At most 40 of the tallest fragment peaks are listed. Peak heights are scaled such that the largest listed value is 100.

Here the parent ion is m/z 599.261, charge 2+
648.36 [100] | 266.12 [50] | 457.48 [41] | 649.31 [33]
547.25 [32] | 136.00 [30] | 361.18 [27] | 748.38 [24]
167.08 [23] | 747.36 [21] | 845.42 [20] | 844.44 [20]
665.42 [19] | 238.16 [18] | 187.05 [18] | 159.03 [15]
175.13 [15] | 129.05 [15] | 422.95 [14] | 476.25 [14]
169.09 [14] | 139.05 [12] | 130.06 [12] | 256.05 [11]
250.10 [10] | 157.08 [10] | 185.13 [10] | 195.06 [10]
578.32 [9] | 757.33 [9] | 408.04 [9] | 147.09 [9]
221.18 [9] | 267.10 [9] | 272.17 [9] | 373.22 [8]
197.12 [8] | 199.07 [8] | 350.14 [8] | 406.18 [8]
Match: GES[+79.9663]PVTADVSR, very strong
Molecular formula: C45H77N14O22P | Cleavages seen: 8 of 10 | Species: Mus musculus | Measured neutral mass: 1196.507 Da
Peak annotations:
y1-H2O: 157.08
a2: 159.03
b2-H2O: 169.09
y1: 175.13
b2: 187.05
b3-H3PO4: 256.05
y3: 361.18
y8++: 422.95
y9-H3PO4++: 457.48
y4: 476.25
y5: 547.25
y6: 648.36
y6 M+1: 649.31
y7: 747.36
y8: 844.44

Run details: Species of origin: Mus musculus. Data were collected on Orbitrap Fusion Lumos. Fragment masses are of low resolution, good to about 0.5 m/z.